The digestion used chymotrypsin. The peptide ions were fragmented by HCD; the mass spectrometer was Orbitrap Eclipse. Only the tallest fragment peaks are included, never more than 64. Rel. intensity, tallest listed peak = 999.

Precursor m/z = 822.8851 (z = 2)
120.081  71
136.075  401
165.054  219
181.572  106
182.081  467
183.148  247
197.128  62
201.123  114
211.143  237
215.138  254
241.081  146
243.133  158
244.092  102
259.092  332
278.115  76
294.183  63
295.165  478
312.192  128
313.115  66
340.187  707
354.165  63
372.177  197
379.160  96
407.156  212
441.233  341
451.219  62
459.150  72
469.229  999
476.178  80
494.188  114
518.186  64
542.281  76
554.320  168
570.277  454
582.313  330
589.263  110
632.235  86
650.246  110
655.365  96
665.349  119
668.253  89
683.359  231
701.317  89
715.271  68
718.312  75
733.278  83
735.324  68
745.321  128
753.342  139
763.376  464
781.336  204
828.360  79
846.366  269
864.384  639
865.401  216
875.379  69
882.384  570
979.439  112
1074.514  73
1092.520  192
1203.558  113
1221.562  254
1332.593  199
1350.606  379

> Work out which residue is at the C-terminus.
Tyrosine, Y.

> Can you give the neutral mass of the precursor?
Result 1643.756 Da; calc: (m/z − 1.00728) × 2.

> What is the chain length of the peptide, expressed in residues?
Its length is 15 residues.

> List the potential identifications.
YGGESSSITPLEELY
P(correct): 0.99

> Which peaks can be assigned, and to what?
imm Y = 136.075, y1 = 182.081, int. GGE = 244.092, b3 = 278.115, int. ITP-18 = 294.183, y2 = 295.165, int. ITP = 312.192, int. PLE = 340.187, int. LEE-18 = 354.165, int. LEE = 372.177, a4 = 379.160, b4 = 407.156, int. TPLE = 441.233, int. PLEE = 469.229, b5-18 = 476.178, b5 = 494.188, int. PLEEL = 582.313, b7-18 = 650.246, b7 = 668.253, a8 = 753.342, b8 = 781.336, b9 = 882.384, b10 = 979.439, b11-18 = 1074.514, b11 = 1092.520, b12-18 = 1203.558, b12 = 1221.562, b13-18 = 1332.593, b13 = 1350.606